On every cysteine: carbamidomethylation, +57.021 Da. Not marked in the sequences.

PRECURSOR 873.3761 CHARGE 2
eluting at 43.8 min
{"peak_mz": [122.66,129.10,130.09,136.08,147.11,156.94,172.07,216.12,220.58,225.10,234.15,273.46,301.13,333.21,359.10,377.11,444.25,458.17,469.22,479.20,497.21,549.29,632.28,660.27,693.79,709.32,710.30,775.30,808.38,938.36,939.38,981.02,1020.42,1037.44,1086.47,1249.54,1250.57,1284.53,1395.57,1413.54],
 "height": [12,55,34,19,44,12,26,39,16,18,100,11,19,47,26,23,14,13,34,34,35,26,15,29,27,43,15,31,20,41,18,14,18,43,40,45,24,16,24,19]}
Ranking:
  GNTSHYDYVCSEVSK (confidence 0.99)
Modified residues: only the fixed ones
Chemical formula: C73H108N20O28S
Precursor error: +0.8 ppm
Cleavages seen: 11 of 14
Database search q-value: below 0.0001
Taxon: Streptococcus pneumoniae
Measured neutral mass: 1744.738 Da
Matched peaks: y1-H2O (129.10); y1-NH3 (130.09); imm. Y (136.08); y1 (147.11); b2 (172.07); int SH (225.10); y2 (234.15); y3 (333.21); int CSE-H2O (359.10); int CSE (377.11); y4-H2O (444.25); a5 (469.22); b5-H2O (479.20); b5 (497.21); y5 (549.29); b6 (660.27); y11++ (693.79); y6 (709.32); b7 (775.30); y7 (808.38); b8 (938.36); b9-NH3 (1020.42); b9 (1037.44); y9 (1086.47); y10 (1249.54); b12 (1413.54)

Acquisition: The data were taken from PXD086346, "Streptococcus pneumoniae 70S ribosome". Derived from Streptococcus pneumoniae TIGR4. The protease used was trypsin. Instrument | Q Exactive HF.